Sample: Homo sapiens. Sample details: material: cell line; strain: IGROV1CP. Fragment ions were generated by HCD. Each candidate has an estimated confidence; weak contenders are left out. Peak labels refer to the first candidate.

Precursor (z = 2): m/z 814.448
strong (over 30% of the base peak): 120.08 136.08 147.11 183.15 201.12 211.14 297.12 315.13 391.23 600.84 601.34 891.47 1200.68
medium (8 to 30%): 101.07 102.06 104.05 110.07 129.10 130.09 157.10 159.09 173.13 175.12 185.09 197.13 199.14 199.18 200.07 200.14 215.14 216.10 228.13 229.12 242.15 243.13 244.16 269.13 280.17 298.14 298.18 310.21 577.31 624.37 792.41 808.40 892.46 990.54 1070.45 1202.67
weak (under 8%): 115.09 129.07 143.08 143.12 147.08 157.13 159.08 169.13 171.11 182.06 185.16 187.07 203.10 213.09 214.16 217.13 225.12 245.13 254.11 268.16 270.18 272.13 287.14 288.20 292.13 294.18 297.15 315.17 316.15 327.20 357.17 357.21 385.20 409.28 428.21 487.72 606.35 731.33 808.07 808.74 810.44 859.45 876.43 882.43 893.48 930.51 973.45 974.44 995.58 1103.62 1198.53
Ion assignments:
* 147.11 = y1
* 294.18 = y2
* 391.23 = y3
* 577.31 = y4
* 792.41 = y6
* 891.47 = y7
* 990.54 = y8
* 1103.62 = y9
* 1200.68 = y10
* 600.84 = y10++
* 315.13 = b3
* 428.21 = b4
* 129.10 = y1-H2O
* 130.09 = y1-NH3
* 200.07 = b2-H2O
* 297.12 = b3-H2O
* 287.14 = a3
* 280.17 = internal SPL-H2O
* 297.15 = internal VNT-H2O
* 298.18 = internal SPL
* 310.21 = internal PLV
* 315.17 = internal VNT
* 409.28 = internal PLVV
* 624.37 = internal PLVVNT
* 120.08 = immonium F
* 159.09 = immonium W
* 601.34 = y10++ isotope
Best hit: (carb)-SSPLPLVVNTWPFK
How sure: 99%
Mods: carbamylation on the N-terminus | Molecular formula: C78H118N18O20 | Intensity explained: 45% | Bonds covered: 10 of 13 | Protein match: N(4)-(beta-N-acetylglucosaminyl)-L-asparaginase (AGA, P20933) | Protein positions: 24-37 | Neutral mass: 1626.881 Da | Residues the ladder does not order: S1-P3, N9-T10